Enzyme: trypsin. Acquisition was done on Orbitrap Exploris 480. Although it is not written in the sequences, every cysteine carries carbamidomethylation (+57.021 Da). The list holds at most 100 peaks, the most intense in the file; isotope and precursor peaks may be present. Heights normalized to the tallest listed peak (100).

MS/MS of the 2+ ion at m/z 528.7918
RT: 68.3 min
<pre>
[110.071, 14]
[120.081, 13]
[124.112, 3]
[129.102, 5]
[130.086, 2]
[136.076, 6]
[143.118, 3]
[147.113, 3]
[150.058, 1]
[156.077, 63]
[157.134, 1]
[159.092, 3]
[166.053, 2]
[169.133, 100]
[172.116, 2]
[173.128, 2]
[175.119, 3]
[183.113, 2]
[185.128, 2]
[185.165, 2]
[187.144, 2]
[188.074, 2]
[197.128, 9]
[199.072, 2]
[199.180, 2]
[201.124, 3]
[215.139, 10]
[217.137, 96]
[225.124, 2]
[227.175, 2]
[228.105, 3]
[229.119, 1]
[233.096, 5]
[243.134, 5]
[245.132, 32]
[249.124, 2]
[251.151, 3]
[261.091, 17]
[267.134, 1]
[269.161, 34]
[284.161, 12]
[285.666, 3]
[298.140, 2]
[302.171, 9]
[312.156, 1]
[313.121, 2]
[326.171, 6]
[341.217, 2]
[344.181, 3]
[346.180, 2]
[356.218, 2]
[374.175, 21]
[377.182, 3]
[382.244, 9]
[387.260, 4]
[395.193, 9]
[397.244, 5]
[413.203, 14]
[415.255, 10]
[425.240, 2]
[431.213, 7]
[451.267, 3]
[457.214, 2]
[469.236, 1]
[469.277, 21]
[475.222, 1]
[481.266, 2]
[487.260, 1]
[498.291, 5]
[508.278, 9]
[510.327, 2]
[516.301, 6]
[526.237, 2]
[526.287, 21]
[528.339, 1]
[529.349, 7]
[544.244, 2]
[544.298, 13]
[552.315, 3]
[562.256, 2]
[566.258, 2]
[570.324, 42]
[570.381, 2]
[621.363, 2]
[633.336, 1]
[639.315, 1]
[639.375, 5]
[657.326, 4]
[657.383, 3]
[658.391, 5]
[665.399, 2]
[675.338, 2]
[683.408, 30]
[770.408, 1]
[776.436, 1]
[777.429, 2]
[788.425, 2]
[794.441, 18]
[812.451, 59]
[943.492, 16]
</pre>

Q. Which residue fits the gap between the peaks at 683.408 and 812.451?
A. Taking the difference yields 129.043, in agreement with glutamate (E), residue mass 129.043.

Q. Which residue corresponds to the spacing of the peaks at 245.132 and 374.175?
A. The interval measures 129.043 and matches glutamate (E), residue mass 129.043.

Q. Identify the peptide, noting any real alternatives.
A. LMEITSLLH (0.99)

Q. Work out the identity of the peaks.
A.
110.071: imm(H)
156.077: y1
173.128: SL-CO internal
183.113: SL-H2O internal
187.144: IT-CO internal
197.128: IT-H2O internal
199.180: LL-CO internal
201.124: SL internal
215.139: IT internal
217.137: a2
225.124: EI-H2O internal
227.175: LL internal
233.096: ME-CO internal
243.134: EI internal
245.132: b2
251.151: y2-H2O
261.091: ME internal
269.161: y2
284.161: ITS-H2O internal
285.666: y5++
302.171: ITS internal
326.171: EIT-H2O internal
344.181: EIT internal
346.180: a3
374.175: b3
382.244: y3
415.255: ITSL internal
431.213: EITS internal
451.267: y4-H2O
469.277: y4
475.222: MEIT internal
487.260: b4
552.315: y5-H2O
570.324: y5
657.326: b6-H2O
665.399: y6-H2O
675.338: b6
683.408: y6
770.408: b7-H2O
788.425: b7
794.441: y7-H2O
812.451: y7
943.492: y8

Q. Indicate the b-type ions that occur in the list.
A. b2, b3, b4, b6 and b7.